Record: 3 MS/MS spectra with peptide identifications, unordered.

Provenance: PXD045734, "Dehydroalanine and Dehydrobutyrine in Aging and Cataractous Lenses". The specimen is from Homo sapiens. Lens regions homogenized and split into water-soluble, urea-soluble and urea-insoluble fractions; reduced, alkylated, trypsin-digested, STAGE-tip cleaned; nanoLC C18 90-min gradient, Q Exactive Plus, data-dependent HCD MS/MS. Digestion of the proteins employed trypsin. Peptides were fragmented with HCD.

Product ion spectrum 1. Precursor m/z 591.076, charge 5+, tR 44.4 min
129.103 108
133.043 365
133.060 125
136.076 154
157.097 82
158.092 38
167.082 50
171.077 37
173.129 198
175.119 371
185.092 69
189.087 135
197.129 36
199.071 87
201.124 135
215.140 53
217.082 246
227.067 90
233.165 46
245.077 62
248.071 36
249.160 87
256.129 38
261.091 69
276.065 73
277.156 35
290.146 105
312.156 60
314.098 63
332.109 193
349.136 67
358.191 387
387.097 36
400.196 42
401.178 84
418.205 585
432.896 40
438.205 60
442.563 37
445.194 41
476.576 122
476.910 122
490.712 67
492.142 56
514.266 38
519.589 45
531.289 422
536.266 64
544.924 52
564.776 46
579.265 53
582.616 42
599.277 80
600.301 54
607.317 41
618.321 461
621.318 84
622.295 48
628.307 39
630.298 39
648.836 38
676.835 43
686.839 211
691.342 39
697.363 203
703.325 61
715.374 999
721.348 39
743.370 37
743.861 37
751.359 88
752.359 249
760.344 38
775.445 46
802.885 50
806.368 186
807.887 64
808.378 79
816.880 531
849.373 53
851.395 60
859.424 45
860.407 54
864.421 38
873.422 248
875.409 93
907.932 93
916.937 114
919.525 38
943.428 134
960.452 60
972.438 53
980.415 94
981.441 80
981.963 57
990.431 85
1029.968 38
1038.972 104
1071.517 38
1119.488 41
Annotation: y1 (175.12), y2 (290.15), y3 (418.21), y4 (531.29), y5 (618.32), y6 (715.37), y6^2 (358.19), y7 (875.41), y7^2 (438.21), y8 (990.43), b2 (277.16), b5 (691.34), b6 (806.37), b7 (943.43), b8 (1071.52), b8^2 (536.27), b9^2 (564.78), b10^2 (621.32), b11^2 (686.84), b12^2 (752.36), b13^2 (816.88), b13^3 (544.92), b14^2 (873.42), b14^3 (582.62), b15^2 (916.94), b17^2 (1038.97), y1-NH3 (158.09), y3-H2O (400.20), y3-NH3 (401.18), y4-NH3 (514.27), y6-H2O (697.36), b14-H2O^2 (864.42), b15-H2O^2 (907.93), b17-H2O^2 (1029.97), a2 (249.16), int(PS-CO) (157.10), int(PS-H2O) (167.08), int(LS-CO) (173.13), int(PS) (185.09), int(SE-CO) (189.09), int(SE-H2O) (199.07), int(LS) (201.12), int(SE) (217.08), int(ED-H2O) (227.07), int(ED) (245.08), int(DC(cam)-CO) (248.07), int(ME) (261.09), int(DC(cam)) (276.07), int(SED-H2O) (314.10), int(SED) (332.11), int(LSED) (445.19), int(SEDC(cam)) (492.14), immonium C(cam) (133.04), immonium Y (136.08)
ID: LYEREDHKGLMMELSEDC(cam)PSIQDR
Reliability: 0.99
Other candidates: none in contention

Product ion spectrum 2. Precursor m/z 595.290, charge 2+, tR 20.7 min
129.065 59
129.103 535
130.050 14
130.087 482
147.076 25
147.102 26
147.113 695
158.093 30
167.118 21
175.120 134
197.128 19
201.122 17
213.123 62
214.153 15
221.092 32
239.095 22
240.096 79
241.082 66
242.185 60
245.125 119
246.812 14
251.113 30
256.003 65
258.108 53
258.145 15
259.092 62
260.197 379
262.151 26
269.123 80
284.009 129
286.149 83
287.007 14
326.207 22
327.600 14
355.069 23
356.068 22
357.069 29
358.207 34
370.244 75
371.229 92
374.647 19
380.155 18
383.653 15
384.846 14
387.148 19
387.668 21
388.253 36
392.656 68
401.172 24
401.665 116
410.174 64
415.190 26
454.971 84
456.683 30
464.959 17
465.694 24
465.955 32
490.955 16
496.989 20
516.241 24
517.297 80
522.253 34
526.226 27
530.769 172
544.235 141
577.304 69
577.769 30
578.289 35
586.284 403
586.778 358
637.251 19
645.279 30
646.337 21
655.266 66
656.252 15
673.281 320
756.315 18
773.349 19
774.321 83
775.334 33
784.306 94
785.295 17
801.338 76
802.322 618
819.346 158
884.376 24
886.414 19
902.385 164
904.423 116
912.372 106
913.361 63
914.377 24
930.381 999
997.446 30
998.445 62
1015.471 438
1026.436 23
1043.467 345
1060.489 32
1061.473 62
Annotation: y1 (147.11), y2 (260.20), y3 (388.25), y4 (517.30), y5 (646.34), y7 (904.42), y8^2 (530.77), b2 (286.15), b3 (415.19), b4 (544.24), b5 (673.28), b6 (802.32), b6^2 (401.67), b7 (930.38), b7^2 (465.69), b8 (1043.47), y1-H2O (129.10), y1-NH3 (130.09), y2-H2O (242.19), y3-H2O (370.24), y3-NH3 (371.23), y7-H2O (886.41), y8-NH3^2 (522.25), b2-NH3 (269.12), b4-H2O (526.23), b5-H2O (655.27), b5-NH3 (656.25), b6-H2O (784.31), b6-NH3 (785.30), b6-H2O^2 (392.66), b7-H2O (912.37), b7-NH3 (913.36), b7-H2O^2 (456.68), b8-NH3 (1026.44), a4 (516.24), a6 (774.32), a7 (902.39), a8 (1015.47), prec-H2O^2 (586.28), prec-NH3^2 (586.78), int(EQ-H2O) (240.10), int(EE-H2O) (241.08), int(EQ) (258.11), int(EE) (259.09)
ID: EREEEEQLK
Reliability: 0.99
Other candidates: none in contention

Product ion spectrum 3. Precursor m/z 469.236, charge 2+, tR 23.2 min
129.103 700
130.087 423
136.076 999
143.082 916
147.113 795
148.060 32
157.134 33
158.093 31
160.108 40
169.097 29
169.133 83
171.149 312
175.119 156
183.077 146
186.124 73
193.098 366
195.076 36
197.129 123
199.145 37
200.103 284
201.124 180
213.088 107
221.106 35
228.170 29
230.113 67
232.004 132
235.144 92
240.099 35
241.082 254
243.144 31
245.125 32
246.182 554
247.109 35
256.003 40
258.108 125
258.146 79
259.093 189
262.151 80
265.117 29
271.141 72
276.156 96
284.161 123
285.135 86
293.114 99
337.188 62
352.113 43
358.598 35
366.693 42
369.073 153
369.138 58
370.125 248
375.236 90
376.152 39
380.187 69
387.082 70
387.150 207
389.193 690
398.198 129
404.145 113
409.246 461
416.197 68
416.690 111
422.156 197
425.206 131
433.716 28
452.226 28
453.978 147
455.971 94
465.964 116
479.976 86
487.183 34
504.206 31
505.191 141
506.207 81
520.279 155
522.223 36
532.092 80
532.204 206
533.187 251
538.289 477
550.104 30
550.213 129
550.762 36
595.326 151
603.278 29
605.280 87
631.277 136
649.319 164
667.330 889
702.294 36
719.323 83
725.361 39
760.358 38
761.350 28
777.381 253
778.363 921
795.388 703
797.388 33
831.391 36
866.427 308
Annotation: y1 (147.11), y2 (246.18), y3 (409.25), y4 (538.29), y5 (667.33), y6 (795.39), y6^2 (398.20), y7 (866.43), y7^2 (433.72), b2 (143.08), b3 (271.14), y1-H2O (129.10), y1-NH3 (130.09), y2-H2O (228.17), y4-H2O (520.28), y5-H2O (649.32), y6-H2O (777.38), y6-NH3 (778.36), y6-H2O^2 (389.19), y7-NH3^2 (425.21), a3 (243.14), int(AQ) (200.10), int(QE-CO) (230.11), int(QE-H2O) (240.10), int(EE-H2O) (241.08), int(QE) (258.11), int(EE) (259.09), int(EY-CO) (265.12), int(EY) (293.11), int(QEE-H2O) (369.14), int(QEE) (387.15), int(EEY-H2O) (404.15), int(EEY) (422.16), int(QEEY) (550.21), immonium Y (136.08)
ID: AAQEEYVK
Reliability: 0.99
Other candidates: none in contention